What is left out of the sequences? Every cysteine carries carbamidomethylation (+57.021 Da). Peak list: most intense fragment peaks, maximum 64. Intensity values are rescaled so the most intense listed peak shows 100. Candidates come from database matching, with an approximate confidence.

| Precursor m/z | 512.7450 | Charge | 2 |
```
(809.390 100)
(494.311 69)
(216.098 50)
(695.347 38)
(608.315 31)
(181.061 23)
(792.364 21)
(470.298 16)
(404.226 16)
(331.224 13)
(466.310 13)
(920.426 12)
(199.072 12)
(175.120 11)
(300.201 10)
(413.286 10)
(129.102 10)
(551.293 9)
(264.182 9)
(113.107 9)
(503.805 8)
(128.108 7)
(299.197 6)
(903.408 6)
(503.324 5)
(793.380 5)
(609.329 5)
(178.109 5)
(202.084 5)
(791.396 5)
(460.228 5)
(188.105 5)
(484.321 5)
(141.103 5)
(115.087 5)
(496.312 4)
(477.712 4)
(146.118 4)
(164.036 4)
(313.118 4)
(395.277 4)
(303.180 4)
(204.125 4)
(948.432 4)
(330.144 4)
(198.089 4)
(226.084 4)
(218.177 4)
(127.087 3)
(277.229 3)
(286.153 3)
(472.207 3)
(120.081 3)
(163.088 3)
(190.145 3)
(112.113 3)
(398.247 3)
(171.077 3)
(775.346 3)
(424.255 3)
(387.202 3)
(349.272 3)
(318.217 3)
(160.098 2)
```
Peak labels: 175.120 [y1 +R], 303.180 [y2 +Q], 404.226 [y3 +T], 551.293 [y4 +F], 608.315 [y5 +G], 695.347 [y6 +S], 809.390 [y7 +N], 216.098 [b2 +SQ], 330.144 [b3 +N], 286.153 [y2-NH3], 387.202 [y3-NH3], 792.364 [y7-NH3], 920.426 [y8-NH3], 460.228 [y8-H2O++], 198.089 [b2-H2O], 199.072 [b2-NH3], 313.118 [b3-NH3], 188.105 [a2], 202.084 [NS internal], 120.081 [F immonium]
Leading candidate: SQNSGFTQR
Confidence in the match: very high, 99%
Could also be: -
Modifications: none
Elemental formula: C41H65N15O16
Calculated monoisotopic mass: 1023.4734 Da
From protein: Solute carrier family 35 member F5 (SLC35F5, Q8WV83)
Protein's organism: Homo sapiens

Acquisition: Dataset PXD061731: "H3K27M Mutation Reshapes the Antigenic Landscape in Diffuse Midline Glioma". This one is from Homo sapiens. Cell pellets lysed in CHAPS buffer; HLA-I complexes immunoprecipitated with W6/32 on magnetic protein A beads; acid elution, C18 cleanup, stepwise acetonitrile fractions pooled into three pools; nanoLC C18 90-min gradient, Orbitrap Exploris 480 DDA, HCD. Recorded for this sample: strain: BT245; material: cells; genotype: H3K27M mutant (parental); health: diffuse midline glioma, H3K27-altered; treatment: untreated; medium: tumour stem medium; extract: HLA class I immunoprecipitation (W6/32). There was no protease digestion in this experiment. Peptides were fragmented with HCD and the spectra were recorded on Orbitrap Exploris 480.